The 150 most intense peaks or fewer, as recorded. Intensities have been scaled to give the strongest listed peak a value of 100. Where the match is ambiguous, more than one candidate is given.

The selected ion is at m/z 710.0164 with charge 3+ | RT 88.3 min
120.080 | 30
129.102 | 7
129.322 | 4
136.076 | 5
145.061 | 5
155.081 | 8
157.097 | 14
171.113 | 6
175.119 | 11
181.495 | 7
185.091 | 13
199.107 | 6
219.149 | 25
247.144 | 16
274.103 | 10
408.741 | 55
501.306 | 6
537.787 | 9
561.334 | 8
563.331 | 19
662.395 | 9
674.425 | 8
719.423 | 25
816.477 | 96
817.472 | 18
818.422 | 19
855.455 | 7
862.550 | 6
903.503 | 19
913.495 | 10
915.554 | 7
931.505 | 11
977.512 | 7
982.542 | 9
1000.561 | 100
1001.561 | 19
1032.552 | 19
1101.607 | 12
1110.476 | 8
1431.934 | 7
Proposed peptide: VFTDFSGDSATPSPGVFLQR
Conf.: good
Modifications: none
Monoisotopic mass: 2127.0273 Da
Share of listed intensity explained: 77%
Cleavages seen: 9 of 19
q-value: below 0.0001
From protein: WD domain, G-beta repeat-containing protein (TGME49_315140, A0A125YYT5)
Observed mass: 2127.027 Da
Peak labels: y1 175.119; y4 563.331; y5 662.395; y6 719.423; y7 816.477; y7 2+ 408.741; y8 903.503; y9 1000.561; y10 1101.607; b2 247.144; y9-H2O 982.542; b11-H2O 1110.476; a2 219.149; int. GV-CO 129.102; int. SG 145.061; int. PG 155.081; int. GV 157.097; int. TP-CO 171.113; int. PS 185.091; int. TP 199.107; int. DSA 274.103; imm(F) 120.080; y9 13C 1001.561

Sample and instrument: Derived from Toxoplasma gondii ME49. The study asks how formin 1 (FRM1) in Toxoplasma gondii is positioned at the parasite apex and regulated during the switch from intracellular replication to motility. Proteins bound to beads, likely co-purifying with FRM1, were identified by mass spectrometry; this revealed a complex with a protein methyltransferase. Experimental condition: strain: ME49; extract: in-gel tryptic digest. Digestion: trypsin. Run on Orbitrap Eclipse.